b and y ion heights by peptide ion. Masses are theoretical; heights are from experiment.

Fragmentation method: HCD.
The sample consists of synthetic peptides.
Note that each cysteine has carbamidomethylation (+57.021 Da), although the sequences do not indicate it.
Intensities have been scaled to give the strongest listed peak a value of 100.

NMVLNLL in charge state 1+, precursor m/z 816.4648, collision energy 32
245.186 11 y2
246.091 89 b2
345.159 100 b3
458.243 21 b4
572.286 9 b5
685.370 16 b6

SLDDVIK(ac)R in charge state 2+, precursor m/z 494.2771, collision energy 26
175.119 6 y1
201.123 30 b2
316.150 8 b3
345.224 9 y2
394.219 1 y6(2+)
431.177 7 b4
450.761 2 y7(2+)
458.309 30 y3
530.246 3 b5
557.377 15 y4
672.404 23 y5
787.431 100 y6

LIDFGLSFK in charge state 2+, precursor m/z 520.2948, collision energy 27
227.175 18 b2
294.181 2 y2
342.202 6 b3
381.213 5 y3
494.297 1 y4
551.319 7 y5
698.387 14 y6
813.414 100 y7
926.498 13 y8

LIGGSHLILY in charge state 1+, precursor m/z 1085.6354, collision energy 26
565.309 27 b6
658.392 6 y5
678.393 73 b7
791.477 100 b8
802.446 1 y7
859.467 11 y8
904.561 75 b9
972.551 1 y9